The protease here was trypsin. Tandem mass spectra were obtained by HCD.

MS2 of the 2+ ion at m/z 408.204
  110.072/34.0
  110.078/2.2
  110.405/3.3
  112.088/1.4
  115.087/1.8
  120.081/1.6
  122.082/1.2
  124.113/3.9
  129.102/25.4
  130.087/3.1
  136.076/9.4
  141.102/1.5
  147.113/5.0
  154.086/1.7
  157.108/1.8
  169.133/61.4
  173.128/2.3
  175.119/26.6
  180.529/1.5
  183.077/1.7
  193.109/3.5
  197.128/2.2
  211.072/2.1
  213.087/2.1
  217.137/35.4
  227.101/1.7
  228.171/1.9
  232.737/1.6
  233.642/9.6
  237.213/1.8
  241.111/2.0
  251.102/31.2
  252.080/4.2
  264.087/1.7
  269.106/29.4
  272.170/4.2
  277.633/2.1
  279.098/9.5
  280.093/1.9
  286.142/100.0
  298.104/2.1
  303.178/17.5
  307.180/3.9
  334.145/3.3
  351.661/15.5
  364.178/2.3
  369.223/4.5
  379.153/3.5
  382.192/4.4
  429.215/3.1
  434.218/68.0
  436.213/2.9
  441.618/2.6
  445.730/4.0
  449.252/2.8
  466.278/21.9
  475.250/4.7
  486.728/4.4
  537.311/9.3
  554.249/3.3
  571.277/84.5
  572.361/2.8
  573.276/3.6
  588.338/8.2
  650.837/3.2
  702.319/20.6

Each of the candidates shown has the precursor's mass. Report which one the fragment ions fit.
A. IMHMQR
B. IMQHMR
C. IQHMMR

A

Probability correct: 0.98
Fragment matches: 110.072 is imm H | 112.088 is imm R-NH3 | 157.108 is y1-H2O | 175.119 is y1 | 217.137 is a2 | 241.111 is internal-MH-CO | 269.106 is internal-MH | 286.142 is y4^2 | 303.178 is y2 | 351.661 is y5^2 | 364.178 is b3-H2O | 382.192 is b3 | 434.218 is y3 | 554.249 is y4-NH3 | 571.277 is y4 | 702.319 is y5